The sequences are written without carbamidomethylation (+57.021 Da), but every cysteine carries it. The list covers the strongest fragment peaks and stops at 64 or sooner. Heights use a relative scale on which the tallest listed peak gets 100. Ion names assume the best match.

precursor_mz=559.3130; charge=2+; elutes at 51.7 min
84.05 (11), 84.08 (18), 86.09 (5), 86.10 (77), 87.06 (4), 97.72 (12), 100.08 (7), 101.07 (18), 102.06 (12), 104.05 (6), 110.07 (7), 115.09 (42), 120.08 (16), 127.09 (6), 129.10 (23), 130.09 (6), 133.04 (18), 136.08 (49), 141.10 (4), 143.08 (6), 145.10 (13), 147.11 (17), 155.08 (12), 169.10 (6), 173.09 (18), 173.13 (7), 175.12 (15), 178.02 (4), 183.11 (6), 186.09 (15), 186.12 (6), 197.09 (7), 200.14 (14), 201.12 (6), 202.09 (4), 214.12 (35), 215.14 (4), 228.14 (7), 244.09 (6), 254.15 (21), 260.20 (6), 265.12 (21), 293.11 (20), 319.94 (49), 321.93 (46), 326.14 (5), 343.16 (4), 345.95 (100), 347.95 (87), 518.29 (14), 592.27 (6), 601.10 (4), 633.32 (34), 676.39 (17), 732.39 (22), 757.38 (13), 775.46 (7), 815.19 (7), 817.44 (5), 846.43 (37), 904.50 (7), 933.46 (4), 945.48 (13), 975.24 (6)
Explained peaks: y1 at 147.11, y2 at 260.20, y6 at 676.39, y7 at 775.46, y8 at 904.50, b2 at 214.12, b3 at 343.16, y1-H2O at 129.10, y1-NH3 at 130.09, b2-NH3 at 197.09, b3-NH3 at 326.14, a2 at 186.12, immonium E-H2O at 84.05, immonium K-NH3 at 84.08, immonium L/I at 86.10, immonium N at 87.06, immonium E at 102.06
Rank 1: VNEVTDTVLK
Conf.: very high, 99%
Formula: C48H84N12O18
Theoretical neutral mass: 1116.6027 Da
Mass error: +7.9 ppm
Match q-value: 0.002
Protein match: Succinate-semialdehyde dehydrogenase (NEMVEDRAFT_v1g162370, A7RT61)
Residues: 216-225
Measured neutral mass: 1116.611 Da

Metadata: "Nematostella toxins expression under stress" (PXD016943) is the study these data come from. The material is from Nematostella vectensis. Cleavage enzyme: trypsin. Spectra were recorded on Q Exactive using HCD fragmentation.